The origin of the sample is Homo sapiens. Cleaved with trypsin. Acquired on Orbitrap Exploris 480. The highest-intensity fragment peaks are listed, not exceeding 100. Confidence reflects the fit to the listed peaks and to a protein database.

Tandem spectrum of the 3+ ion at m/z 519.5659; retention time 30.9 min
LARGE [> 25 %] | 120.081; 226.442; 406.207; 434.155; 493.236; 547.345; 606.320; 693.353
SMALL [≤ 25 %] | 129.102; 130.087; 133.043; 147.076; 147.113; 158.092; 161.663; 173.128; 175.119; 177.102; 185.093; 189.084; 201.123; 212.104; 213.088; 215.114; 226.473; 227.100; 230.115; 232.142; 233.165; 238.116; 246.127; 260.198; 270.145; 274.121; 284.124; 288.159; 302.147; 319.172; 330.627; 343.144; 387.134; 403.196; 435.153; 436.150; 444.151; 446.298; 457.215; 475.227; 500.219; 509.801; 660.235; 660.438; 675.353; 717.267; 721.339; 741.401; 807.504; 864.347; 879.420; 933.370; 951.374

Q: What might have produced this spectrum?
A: C[+57.0215]LC[+57.0215]PEGFSLSSSGR, secure

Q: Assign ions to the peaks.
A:
175.119	y1
232.142	y2
319.172	y3
406.207	y4
493.236	y5
606.320	y6
693.353	y7
274.121	b2
434.155	b3
717.267	b6
864.347	b7
951.374	b8
158.092	y1-NH3
215.114	y2-NH3
302.147	y3-NH3
475.227	y5-H2O
238.116	y5-H2O++
675.353	y7-H2O
879.420	y9-H2O
933.370	b8-H2O
133.043	a1
246.127	a2
173.128	SL-CO internal
201.123	SL internal
227.100	PE internal
284.124	PEG internal
387.134	C[+57.0215]PE internal
500.219	LC[+57.0215]PE internal
120.081	imm F

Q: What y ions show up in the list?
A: y1, y2, y3, y4, y5, y6 and y7.